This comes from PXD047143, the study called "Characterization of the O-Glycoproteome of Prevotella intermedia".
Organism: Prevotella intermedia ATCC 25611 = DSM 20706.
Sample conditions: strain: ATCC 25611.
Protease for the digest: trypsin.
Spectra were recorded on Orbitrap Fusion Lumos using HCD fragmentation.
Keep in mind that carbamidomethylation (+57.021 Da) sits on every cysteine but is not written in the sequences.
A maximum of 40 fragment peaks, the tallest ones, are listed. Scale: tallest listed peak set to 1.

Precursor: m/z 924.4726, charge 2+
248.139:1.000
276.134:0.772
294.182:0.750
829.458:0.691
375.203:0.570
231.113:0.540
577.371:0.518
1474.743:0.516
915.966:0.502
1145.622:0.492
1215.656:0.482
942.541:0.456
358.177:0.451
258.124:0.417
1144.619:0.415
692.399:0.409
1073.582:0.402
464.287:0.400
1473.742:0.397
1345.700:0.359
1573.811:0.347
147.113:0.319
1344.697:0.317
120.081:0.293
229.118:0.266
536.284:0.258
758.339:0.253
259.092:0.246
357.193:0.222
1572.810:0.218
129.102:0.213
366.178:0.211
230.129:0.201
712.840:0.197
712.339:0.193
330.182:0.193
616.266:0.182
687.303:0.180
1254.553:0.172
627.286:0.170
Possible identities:
- QFVEEAAMLHDIGIFK | 99%
Chemical formula: C85H130N20O24S | Mass error: +1.0 ppm | Matched intensity: 92% | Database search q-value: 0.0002 | Order not fixed by the main ion series: Q1-F2, G13-I14
Ion assignments: 120.081 -> Imm-F; 129.102 -> y1-18; 147.113 -> y1; 229.118 -> internal VE; 248.139 -> a2; 258.124 -> b2-18; 259.092 -> internal EE; 276.134 -> b2; 294.182 -> y2; 357.193 -> b3-18; 358.177 -> b3-17; 366.178 -> internal LHD; 375.203 -> b3; 464.287 -> y4; 577.371 -> y5; 616.266 -> b5-17; 627.286 -> b11-18^2; 687.303 -> b6-17; 692.399 -> y6; 712.339 -> b13-18^2; 712.840 -> b13-18^2 13C; 758.339 -> b7-17; 829.458 -> y7; 915.966 -> precursor-17^2; 942.541 -> y8; 1073.582 -> y9; 1144.619 -> y10; 1145.622 -> y10 13C; 1215.656 -> y11; 1254.553 -> b11-17; 1344.697 -> y12; 1345.700 -> y12 13C; 1473.742 -> y13; 1474.743 -> y13 13C; 1572.810 -> y14; 1573.811 -> y14 13C